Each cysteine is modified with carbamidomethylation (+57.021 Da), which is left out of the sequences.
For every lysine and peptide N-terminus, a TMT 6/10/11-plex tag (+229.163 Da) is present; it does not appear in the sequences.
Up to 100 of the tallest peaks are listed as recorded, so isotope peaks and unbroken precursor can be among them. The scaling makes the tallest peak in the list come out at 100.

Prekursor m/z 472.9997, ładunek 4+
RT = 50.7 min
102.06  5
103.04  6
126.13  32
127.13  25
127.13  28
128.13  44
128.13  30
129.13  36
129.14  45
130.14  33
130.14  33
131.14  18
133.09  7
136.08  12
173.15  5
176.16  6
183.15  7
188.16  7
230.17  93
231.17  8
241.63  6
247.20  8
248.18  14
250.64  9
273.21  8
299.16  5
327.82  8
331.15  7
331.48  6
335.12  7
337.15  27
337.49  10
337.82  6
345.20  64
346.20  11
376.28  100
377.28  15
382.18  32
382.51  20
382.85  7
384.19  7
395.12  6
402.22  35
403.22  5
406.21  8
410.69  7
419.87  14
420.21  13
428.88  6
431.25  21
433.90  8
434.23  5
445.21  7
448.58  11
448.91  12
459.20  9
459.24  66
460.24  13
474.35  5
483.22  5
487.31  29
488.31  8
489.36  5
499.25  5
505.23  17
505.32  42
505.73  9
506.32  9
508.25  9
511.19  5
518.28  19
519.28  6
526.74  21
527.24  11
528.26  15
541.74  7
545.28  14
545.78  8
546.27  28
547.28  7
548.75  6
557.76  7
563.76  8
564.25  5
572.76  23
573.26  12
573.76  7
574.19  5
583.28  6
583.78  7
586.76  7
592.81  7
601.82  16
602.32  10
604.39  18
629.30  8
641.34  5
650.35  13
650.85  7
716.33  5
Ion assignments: -
What it could be: no confident match
Observed mass: 1887.970 Da

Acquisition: This sample is of Mus musculus origin. Digest: trypsin. Instrument used: Q Exactive. Fragmentation used: HCD.